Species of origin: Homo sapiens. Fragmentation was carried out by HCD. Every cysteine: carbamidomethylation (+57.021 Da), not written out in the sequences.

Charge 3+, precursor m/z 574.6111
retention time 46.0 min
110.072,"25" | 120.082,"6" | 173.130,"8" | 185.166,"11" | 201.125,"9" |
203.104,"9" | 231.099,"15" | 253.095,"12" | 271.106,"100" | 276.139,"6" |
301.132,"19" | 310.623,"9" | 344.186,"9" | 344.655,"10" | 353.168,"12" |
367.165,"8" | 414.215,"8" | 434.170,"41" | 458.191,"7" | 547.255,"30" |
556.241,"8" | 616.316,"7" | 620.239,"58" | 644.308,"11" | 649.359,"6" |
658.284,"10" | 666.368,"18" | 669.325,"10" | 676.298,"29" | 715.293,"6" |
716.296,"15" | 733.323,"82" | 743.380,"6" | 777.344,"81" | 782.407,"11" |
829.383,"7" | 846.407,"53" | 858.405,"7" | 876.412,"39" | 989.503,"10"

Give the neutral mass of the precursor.
1720.811 Da. Working: subtract the proton mass 1.00728 from the m/z, then multiply by 3.

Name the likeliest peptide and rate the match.
M(ox)KDNDLLVTELYHD 99%

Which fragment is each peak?
| m/z | ion |
|---|---|
| 110.07 | H immonium |
| 173.13 | int(VT-CO) |
| 201.13 | int(VT) |
| 203.10 | int(TE-CO) |
| 231.10 | int(TE) |
| 253.10 | y2-H2O |
| 271.11 | y2 |
| 276.14 | b2 |
| 301.13 | int(YH) |
| 310.62 | b5²⁺ |
| 344.19 | int(TEL) |
| 367.17 | b6²⁺ |
| 414.22 | int(LYH) |
| 434.17 | y3 |
| 458.19 | int(DNDL) |
| 547.26 | y4 |
| 556.24 | b5-CH4SO |
| 620.24 | b5 |
| 658.28 | y5-H2O |
| 669.33 | b6-CH4SO |
| 676.30 | y5 |
| 716.30 | b6-NH3 |
| 733.32 | b6 |
| 777.34 | y6 |
| 782.41 | b7-CH4SO |
| 829.38 | b7-NH3 |
| 846.41 | b7 |
| 858.41 | y7-H2O |
| 876.41 | y7 |
| 989.50 | y8 |

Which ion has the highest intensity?
You are looking at y2 at m/z 271.106, which corresponds to the last 2 residues (HD), charge 1+.

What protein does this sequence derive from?
BTB/POZ domain-containing protein KCTD3 (KCTD3, Q9Y597), residues 349 to 362.

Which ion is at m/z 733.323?
m/z 733.323 is assigned as b6, that is, the first 6 residues (MKDNDL), charge 1+.

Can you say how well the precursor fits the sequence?
The computed m/z is 574.6065; the error is therefore +7.9 ppm.